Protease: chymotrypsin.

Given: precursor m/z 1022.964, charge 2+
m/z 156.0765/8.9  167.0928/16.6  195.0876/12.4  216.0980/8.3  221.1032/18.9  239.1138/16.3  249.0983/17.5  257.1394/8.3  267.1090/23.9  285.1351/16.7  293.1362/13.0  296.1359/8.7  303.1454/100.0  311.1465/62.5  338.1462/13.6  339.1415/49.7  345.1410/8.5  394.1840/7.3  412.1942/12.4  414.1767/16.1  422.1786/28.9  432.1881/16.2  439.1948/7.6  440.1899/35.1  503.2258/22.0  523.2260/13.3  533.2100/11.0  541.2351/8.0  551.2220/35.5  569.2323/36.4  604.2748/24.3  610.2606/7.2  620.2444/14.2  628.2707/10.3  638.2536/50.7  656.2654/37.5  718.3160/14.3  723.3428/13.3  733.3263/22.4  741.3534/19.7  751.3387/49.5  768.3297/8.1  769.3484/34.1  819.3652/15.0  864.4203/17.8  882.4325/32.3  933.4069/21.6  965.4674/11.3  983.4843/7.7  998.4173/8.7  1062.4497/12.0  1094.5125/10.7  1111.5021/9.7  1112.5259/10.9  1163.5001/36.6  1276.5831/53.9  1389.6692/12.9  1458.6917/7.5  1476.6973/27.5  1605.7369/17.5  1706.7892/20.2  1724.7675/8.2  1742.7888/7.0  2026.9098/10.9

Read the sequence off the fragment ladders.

The neutral mass calculated from the precursor m/z 1022.964 and charge 2+ is 2043.913 Da.

Start at 19.018 (water plus a proton) and follow the y series from the C-terminus:
y2 303.1454: +284.1276 = a gap consistent with F + H
y3 432.1881: +129.0427 = E
y4 503.2258: +71.0377 = A
y5 604.2748: +101.0490 = T
y6 718.3160: +114.0412 = N
y7 819.3652: +101.0492 = T
y8 933.4069: +114.0417 = N
y9 1062.4497: +129.0428 = E
y10 1163.5001: +101.0504 = T
y11 1276.5831: +113.0830 = L/I
y12 1389.6692: +113.0861 = L/I
y13 1476.6973: +87.0281 = S
y14 1605.7369: +129.0396 = E
y15 1706.7892: +101.0523 = T
Taking the last y ion from MH+ leaves 338.13 = a gap of unknown composition

Here is the b series, read from the N-terminus and starting from a proton (1.007):
b? 339.1415: +338.1342 = a gap of unknown composition
b? 440.1899: +101.0484 = T
b? 569.2323: +129.0424 = E
b? 656.2654: +87.0331 = S
b? 769.3484: +113.0830 = L/I
b? 882.4325: +113.0841 = L/I
b? 983.4843: +101.0518 = T
b? 1112.5259: +129.0416 = E
b? 1742.7888: +630.2629 = a gap of unknown composition
The gap from the last b ion to the whole peptide (MH+, less water) is 284.12, which corresponds to a gap consistent with F + H

Sequence with mass gaps: [338.1342 Da]TESLLTENTNTAE[284.1276 Da]. L is written for L/I.

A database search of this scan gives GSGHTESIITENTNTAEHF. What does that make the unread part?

The gap of 338.1342 is GSGH, calculated 338.134.
The gap of 284.1276 is HF, calculated 284.127.
The peptide's calculated mass is 2043.913 Da.

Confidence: confident
Fragment matches: {"303.15": "y2", "432.19": "y3", "503.23": "y4", "604.27": "y5", "718.32": "y6", "819.37": "y7", "933.41": "y8", "1062.45": "y9", "1163.50": "y10", "1276.58": "y11", "1389.67": "y12", "1476.70": "y13", "1605.74": "y14", "1706.79": "y15", "339.14": "b4", "440.19": "b5", "569.23": "b6", "656.27": "b7", "769.35": "b8", "882.43": "b9", "983.48": "b10", "1112.53": "b11", "1742.79": "b17", "285.14": "y2-18", "414.18": "y3-18", "1458.69": "y13-18", "422.18": "b5-18", "551.22": "b6-18", "638.25": "b7-18", "751.34": "b8-18", "864.42": "b9-18", "965.47": "b10-18", "1094.51": "b11-18", "1724.77": "b17-18", "311.15": "a4", "412.19": "a5", "541.24": "a6", "628.27": "a7", "741.35": "a8", "167.09": "internal GH-28", "195.09": "internal GH", "216.10": "internal NT", "221.10": "internal HT-18", "239.11": "internal HT", "249.10": "internal EH-18", "267.11": "internal EH", "296.14": "internal GHT", "338.15": "internal AEH", "345.14": "internal TEN", "439.19": "internal TAEH"}